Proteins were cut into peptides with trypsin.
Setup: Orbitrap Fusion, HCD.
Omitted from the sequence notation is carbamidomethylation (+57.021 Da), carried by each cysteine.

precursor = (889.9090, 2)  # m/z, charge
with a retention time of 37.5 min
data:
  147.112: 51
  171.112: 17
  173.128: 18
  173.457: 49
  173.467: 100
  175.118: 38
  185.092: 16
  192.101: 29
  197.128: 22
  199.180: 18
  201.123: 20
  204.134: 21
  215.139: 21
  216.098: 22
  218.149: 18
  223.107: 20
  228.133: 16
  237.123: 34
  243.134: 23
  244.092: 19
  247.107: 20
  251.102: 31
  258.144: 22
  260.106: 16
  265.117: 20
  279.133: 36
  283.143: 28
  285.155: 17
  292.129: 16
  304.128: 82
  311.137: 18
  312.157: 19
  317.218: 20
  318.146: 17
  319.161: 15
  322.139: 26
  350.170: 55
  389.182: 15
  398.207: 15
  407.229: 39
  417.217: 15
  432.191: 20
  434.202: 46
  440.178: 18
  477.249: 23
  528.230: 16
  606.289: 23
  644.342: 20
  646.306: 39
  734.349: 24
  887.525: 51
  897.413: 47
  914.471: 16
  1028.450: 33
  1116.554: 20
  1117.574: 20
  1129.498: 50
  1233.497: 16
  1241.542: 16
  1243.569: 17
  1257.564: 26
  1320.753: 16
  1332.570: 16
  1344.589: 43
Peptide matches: {"YTGLSQTMYQECVAK": "99%"}
Modifications: only the fixed ones; Chemical formula: C76H119N19O26S2; Intensity explained: 35%; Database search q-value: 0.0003; Observed mass: 1777.803 Da; Order not fixed by the main ion series: Y1-T2
Peak labels: {"y1": 147.112, "y2-NH3": 201.123, "y2": 218.149, "a2": 237.123, "b2-H2O": 247.107, "int. GLS": 258.144, "b2": 265.117, "b3-H2O": 304.128, "y3": 317.218, "b3": 322.139, "b4-H2O": 417.217, "y4": 477.249, "y5": 606.289, "y6": 734.349, "y7": 897.413, "y8": 1028.450, "y9": 1129.498, "y10": 1257.564, "y11": 1344.589}